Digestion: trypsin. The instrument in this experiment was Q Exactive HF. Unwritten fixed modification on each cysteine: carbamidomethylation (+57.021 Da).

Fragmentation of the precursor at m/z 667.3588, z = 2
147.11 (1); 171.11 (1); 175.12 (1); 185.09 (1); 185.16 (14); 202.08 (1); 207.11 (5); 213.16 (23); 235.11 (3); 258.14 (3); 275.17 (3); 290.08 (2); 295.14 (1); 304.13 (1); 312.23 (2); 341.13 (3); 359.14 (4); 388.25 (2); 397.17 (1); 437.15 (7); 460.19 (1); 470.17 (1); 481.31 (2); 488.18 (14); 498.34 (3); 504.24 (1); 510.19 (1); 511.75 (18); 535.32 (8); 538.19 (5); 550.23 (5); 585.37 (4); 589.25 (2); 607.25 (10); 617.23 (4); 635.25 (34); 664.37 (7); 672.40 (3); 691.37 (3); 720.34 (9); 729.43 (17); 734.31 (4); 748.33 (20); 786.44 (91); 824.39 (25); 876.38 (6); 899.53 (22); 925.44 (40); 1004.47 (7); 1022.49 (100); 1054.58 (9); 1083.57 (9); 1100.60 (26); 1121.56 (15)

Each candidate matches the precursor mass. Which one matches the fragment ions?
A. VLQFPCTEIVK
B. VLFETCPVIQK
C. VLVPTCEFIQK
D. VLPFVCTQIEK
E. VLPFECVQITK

C
Matching b and y ions: 3 for A, 5 for B, 12 for C, 3 for D and 3 for E.

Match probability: 99%
Peak annotations:
147.11	y1
185.16	a2
213.16	b2
258.14	y2-NH3
275.17	y2
290.08	internal CE
312.23	b3
341.13	internal PTC-H2O
359.14	internal PTC
388.25	y3
437.15	internal CEF
488.18	internal PTCE
511.75	y8(2+)
535.32	y4
538.19	internal TCEF
550.23	internal CEFI
635.25	internal PTCEF
664.37	y5
748.33	internal PTCEFI
824.39	y6
925.44	y7
1004.47	y8-H2O
1022.49	y8
1121.56	y9